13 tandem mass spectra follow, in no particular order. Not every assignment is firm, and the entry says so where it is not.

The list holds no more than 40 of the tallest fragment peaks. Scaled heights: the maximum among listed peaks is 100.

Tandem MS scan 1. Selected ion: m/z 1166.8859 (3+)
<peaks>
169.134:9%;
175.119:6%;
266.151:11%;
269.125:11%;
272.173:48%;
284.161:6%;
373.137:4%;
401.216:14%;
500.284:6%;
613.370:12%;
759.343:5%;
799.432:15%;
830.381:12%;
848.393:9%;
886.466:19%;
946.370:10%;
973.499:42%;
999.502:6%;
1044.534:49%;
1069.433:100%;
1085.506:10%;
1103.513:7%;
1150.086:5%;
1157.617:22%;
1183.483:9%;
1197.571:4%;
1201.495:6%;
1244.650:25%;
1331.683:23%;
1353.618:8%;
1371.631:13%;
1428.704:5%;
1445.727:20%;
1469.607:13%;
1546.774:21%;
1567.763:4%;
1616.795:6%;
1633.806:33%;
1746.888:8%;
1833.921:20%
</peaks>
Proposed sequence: SSS(ph)EPAVHAPGTPGNPVSLSTNSSLASSGELVEPR, probability 40%; alternatively SS(ph)SEPAVHAPGTPGNPVSLSTNSSLASSGELVEPR, probability 35%; alternatively S(ph)SSEPAVHAPGTPGNPVSLSTNSSLASSGELVEPR, probability 25%
Neutral mass: 3497.636 Da
Peak labels for the first candidate: 175.119 is y1, 266.151 is int. PVS-H2O, 269.125 is int. PGN, 272.173 is y2, 284.161 is int. PVS, 373.137 is b4-H3PO4, 401.216 is y3, 500.284 is y4, 613.370 is y5, 799.432 is y7, 848.393 is b9-H3PO4, 886.466 is y8, 946.370 is b9, 973.499 is y9, 1044.534 is y10, 1103.513 is b12-H3PO4, 1157.617 is y11, 1183.483 is b12-H2O, 1201.495 is b12, 1244.650 is y12, 1331.683 is y13, 1371.631 is b15-H3PO4, 1428.704 is y14-NH3, 1445.727 is y14, 1469.607 is b15, 1546.774 is y15, 1567.763 is b17-H3PO4, 1633.806 is y16, 1746.888 is y17, 1833.921 is y18

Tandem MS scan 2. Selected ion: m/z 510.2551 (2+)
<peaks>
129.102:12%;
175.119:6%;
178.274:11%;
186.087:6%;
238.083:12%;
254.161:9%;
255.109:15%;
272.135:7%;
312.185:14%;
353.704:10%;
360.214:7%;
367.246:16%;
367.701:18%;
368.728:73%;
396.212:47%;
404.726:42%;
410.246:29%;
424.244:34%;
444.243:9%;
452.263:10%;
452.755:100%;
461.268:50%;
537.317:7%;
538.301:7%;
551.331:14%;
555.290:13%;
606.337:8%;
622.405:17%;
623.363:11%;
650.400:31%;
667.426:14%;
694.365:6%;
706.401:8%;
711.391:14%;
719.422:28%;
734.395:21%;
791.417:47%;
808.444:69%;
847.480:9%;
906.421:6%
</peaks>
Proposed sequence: unknown
Neutral mass: 1018.496 Da

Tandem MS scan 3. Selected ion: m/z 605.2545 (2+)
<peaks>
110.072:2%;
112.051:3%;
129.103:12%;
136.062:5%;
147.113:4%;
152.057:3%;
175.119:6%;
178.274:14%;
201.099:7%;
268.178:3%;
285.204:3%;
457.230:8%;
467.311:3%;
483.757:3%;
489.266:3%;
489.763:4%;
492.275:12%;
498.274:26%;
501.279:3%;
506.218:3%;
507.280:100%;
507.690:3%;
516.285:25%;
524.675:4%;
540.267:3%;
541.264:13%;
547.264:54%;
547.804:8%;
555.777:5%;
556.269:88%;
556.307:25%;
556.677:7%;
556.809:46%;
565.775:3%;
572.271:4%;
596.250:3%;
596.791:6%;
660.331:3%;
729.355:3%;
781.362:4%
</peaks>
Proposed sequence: KRS(ph)ISESS(ph)R, probability 50%; alternatively KRS(ph)ISES(ph)SR, probability 45%
Neutral mass: 1208.494 Da
Peak labels for the first candidate: 175.119 is y1, 268.178 is b2-NH3, 285.204 is b2, 467.311 is b4-H3PO4, 547.264 is b4-H2O, 556.269 is precursor-H3PO4^2, 596.250 is precursor-H2O^2, 660.331 is y6-H3PO4, 781.362 is b6

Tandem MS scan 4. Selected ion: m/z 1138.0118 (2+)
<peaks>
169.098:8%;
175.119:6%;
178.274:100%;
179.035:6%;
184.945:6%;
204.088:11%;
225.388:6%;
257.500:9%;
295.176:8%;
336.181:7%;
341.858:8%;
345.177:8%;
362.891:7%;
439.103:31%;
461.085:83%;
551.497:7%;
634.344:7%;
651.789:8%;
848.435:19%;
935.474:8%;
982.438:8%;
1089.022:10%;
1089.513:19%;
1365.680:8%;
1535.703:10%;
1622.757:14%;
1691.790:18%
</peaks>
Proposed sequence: not identified
Neutral mass: 2274.009 Da

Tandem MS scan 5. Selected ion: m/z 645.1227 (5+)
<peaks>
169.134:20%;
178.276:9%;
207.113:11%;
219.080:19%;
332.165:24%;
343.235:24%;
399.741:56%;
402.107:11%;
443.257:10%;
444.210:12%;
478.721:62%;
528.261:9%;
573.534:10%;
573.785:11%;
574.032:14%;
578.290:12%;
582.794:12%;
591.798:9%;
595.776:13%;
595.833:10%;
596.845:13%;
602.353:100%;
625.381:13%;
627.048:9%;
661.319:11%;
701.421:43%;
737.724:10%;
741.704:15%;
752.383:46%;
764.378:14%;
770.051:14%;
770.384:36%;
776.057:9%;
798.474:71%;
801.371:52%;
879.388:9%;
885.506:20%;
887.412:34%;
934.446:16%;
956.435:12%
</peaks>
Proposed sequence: no confident match
Neutral mass: 3220.577 Da

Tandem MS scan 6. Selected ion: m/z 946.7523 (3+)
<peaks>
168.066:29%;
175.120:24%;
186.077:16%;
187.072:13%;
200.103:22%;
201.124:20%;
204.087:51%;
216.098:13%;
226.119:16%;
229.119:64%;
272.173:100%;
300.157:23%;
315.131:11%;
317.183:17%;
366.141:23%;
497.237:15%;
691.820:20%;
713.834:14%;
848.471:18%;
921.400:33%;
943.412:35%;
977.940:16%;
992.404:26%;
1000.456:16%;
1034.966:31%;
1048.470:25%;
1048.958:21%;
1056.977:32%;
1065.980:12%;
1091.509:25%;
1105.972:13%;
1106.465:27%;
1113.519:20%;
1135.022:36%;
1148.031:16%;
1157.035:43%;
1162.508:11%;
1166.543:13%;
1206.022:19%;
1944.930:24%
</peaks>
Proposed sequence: unassigned
Neutral mass: 2837.235 Da

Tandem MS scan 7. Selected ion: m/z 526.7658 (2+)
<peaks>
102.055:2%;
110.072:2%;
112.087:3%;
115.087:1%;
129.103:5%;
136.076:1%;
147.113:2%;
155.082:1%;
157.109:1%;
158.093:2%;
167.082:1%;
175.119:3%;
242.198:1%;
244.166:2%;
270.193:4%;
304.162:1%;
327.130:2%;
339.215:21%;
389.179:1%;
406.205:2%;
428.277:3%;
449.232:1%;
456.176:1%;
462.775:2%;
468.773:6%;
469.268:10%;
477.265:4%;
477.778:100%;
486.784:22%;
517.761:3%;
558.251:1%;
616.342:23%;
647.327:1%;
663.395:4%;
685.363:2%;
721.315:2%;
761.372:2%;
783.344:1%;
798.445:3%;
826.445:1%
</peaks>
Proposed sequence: VGLS(ph)SPRTR, probability 80%; alternatively VGLSS(ph)PRTR, probability 15%
Neutral mass: 1051.517 Da
Peak labels for the first candidate: 112.087 is R-NH3 immonium, 129.103 is a2, 157.109 is y1-H2O, 158.093 is y1-NH3, 175.119 is y1, 339.215 is b4-H3PO4, 389.179 is b7^2, 477.778 is precursor-H3PO4^2, 517.761 is precursor-H2O^2, 616.342 is y5, 685.363 is y6-H3PO4, 783.344 is y6, 798.445 is y7-H3PO4

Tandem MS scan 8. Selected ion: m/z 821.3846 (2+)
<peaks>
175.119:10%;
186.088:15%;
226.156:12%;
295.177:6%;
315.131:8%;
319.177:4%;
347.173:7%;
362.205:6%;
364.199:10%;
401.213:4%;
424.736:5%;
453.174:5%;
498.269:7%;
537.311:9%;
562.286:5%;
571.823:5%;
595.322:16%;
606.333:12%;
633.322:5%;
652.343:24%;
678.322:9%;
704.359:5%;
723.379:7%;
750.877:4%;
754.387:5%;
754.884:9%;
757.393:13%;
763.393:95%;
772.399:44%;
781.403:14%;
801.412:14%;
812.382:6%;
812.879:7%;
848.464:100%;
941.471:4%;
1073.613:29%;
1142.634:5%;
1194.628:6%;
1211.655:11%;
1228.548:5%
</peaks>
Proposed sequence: ANESS(ph)PKPVGPPPER, probability 98%
Formula: C67H109N20O26P
Matched intensity: 54%
Neutral mass: 1640.755 Da
Peak labels: 175.119 is y1, 186.088 is b2, 226.156 is int. PK, 315.131 is b3, 401.213 is y3, 424.736 is y8^2, 498.269 is y4, 537.311 is y10^2, 571.823 is y11-H3PO4^2, 595.322 is y5, 652.343 is y6, 772.399 is precursor-H3PO4^2, 812.382 is precursor-H2O^2, 812.879 is precursor-NH3^2, 848.464 is y8, 1073.613 is y10, 1142.634 is y11-H3PO4

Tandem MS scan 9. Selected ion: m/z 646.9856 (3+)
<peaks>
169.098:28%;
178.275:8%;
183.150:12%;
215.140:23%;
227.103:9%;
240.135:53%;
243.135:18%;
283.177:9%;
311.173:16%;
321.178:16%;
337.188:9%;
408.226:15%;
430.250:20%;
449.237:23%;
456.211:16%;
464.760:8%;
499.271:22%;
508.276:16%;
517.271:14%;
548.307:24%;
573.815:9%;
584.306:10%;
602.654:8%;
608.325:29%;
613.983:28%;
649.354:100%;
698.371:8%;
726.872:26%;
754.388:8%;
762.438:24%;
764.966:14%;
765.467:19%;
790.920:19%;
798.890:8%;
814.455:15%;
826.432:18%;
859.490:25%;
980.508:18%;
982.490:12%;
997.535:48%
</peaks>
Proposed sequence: LEKPETQSS(ph)PITVQSSK, probability 90%; alternatively LEKPETQS(ph)SPITVQSSK, probability 10%
Formula: C79H136N21O33P
Matched intensity: 45%
Neutral mass: 1937.935 Da
Peak labels for the first candidate: 215.140 is a2, 227.103 is int. PE, 243.135 is b2, 321.178 is y3, 430.250 is y8^2, 449.237 is y4, 456.211 is int. PETQ, 464.760 is y9-H3PO4^2, 508.276 is y10-H3PO4^2, 548.307 is y5, 649.354 is y6, 698.371 is b6, 762.438 is y7, 826.432 is b7, 859.490 is y8, 982.490 is b9-H3PO4

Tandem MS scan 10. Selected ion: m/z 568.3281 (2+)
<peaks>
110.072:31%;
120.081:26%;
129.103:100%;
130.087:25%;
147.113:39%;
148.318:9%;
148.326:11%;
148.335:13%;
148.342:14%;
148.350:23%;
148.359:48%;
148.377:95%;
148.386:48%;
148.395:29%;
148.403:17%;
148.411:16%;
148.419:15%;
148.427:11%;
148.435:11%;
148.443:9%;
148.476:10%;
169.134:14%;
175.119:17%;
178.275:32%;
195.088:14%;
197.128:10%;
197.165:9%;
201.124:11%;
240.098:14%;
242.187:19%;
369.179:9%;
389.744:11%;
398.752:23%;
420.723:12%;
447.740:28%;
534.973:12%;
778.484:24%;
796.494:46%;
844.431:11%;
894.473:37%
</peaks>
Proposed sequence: no confident match
Neutral mass: 1134.642 Da

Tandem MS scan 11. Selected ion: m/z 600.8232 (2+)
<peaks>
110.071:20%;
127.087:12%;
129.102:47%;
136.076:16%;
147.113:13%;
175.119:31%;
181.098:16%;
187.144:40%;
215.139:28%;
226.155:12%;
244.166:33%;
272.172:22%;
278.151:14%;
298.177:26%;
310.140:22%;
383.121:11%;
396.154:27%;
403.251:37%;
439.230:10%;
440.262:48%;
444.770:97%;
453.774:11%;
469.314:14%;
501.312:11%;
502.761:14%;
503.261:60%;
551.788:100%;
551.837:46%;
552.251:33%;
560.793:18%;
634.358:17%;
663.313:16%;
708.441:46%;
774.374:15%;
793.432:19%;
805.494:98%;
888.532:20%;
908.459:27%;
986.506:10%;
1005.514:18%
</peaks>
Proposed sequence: TIT(ph)PPAAPKPK, probability 99%
Formula: C52H90N13O17P
Matched intensity: 53%
Neutral mass: 1199.632 Da
Peak labels: 129.102 is y1-H2O, 147.113 is y1, 187.144 is a2, 215.139 is b2, 226.155 is y2-H2O, 244.166 is y2, 298.177 is b3-H3PO4, 396.154 is b3, 403.251 is y8^2, 444.770 is y9-H3PO4^2, 469.314 is y4, 501.312 is y10-H3PO4^2, 551.837 is precursor-H3PO4^2, 634.358 is b7-H3PO4, 708.441 is y7, 805.494 is y8, 888.532 is y9-H3PO4, 986.506 is y9

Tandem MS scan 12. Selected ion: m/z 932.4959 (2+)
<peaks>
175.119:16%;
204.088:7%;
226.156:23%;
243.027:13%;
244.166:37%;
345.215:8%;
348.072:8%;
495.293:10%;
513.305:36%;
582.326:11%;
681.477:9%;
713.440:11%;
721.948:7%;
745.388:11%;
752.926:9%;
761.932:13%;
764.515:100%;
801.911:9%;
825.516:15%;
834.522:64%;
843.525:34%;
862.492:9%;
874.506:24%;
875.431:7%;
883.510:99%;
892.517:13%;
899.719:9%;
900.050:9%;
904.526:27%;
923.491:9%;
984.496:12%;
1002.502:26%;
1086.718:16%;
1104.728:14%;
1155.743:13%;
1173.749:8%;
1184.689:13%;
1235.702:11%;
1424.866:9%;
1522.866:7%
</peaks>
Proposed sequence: no peptide assigned
Neutral mass: 1862.977 Da

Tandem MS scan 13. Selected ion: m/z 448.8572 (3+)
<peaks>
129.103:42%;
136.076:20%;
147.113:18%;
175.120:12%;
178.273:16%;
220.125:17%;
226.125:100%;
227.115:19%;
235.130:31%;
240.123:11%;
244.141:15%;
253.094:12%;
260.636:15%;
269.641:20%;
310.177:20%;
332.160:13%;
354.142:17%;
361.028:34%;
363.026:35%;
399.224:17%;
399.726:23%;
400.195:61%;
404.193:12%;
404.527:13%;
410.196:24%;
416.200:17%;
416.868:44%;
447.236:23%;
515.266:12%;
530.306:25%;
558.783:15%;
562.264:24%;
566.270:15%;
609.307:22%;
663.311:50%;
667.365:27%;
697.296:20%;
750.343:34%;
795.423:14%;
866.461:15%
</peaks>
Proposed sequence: SRSS(ph)PSTDHYK, probability 75%; alternatively SRS(ph)SPSTDHYK, probability 20%
Neutral mass: 1343.550 Da
Peak labels for the first candidate: 129.103 is y1-H2O, 136.076 is Y immonium, 147.113 is y1, 227.115 is b2-NH3, 244.141 is b2, 253.094 is int. DH, 310.177 is y2, 332.160 is y5^2, 354.142 is int. TDH, 400.195 is b4-H3PO4, 416.200 is precursor-H3PO4^3, 447.236 is y3, 562.264 is y4, 663.311 is y5, 750.343 is y6

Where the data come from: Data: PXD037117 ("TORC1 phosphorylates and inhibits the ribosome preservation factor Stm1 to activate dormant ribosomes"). Species in the dataset: Saccharomyces cerevisiae and Homo sapiens. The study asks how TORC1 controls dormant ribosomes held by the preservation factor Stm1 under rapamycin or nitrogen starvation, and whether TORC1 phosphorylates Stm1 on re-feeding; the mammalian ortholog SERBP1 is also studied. The measurements were made on Orbitrap Fusion Lumos.